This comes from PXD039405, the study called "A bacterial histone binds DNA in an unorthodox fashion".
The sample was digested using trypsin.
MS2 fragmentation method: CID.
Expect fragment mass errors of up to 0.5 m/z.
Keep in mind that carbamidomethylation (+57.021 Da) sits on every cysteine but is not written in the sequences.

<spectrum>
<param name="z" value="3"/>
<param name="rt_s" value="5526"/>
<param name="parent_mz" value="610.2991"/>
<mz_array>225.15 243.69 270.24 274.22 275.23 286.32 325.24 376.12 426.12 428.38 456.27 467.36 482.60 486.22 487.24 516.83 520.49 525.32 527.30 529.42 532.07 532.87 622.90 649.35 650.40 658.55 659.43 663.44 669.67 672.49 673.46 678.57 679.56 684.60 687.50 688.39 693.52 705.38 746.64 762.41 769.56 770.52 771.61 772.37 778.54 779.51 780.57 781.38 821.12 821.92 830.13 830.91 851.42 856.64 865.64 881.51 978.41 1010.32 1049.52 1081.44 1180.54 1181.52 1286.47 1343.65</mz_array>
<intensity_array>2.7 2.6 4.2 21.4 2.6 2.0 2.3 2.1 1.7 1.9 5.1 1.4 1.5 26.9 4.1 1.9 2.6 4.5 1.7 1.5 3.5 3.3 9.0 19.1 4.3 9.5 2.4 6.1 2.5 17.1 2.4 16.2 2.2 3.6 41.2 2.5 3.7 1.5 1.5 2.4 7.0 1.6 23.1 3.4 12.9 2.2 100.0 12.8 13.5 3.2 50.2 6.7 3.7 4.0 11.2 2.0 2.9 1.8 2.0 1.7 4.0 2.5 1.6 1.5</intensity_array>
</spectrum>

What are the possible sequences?
VAVWGNHSPTMYPDVR, high

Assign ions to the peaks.
243.69 y4^2+ | 270.24 b3 | 274.22 y2 | 325.24 y5^2+ | 456.27 b4 | 486.22 y4 | 487.24 y4 13C | 525.32 b10^2+ | 649.35 y5 | 650.40 y5 13C | 658.55 y11^2+ | 663.44 b12-18^2+ | 672.49 b12^2+ | 678.57 y12-18^2+ | 687.50 y12^2+ | 762.41 y6-18 | 769.56 b14-18^2+ | 771.61 y13-18^2+ | 778.54 b14^2+ | 780.57 y13^2+ | 821.12 y14-18^2+ | 830.13 y14^2+ | 851.42 b8 | 865.64 y15^2+ | 978.41 y8 | 1049.52 b10 | 1180.54 b11 | 1181.52 b11 13C | 1343.65 b12

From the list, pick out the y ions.
y2, y4, y5, y8, y11, y12, y13, y14 and y15.

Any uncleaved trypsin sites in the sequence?
None present.

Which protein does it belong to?
Malate dehydrogenase (mdh, P61973, Bdellovibrio bacteriovorus), residues 186 to 201.

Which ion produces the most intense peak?
Peak at m/z 780.57, assigned y13^2+: the last 13 residues (WGNHSPTMYPDVR), charge 2+.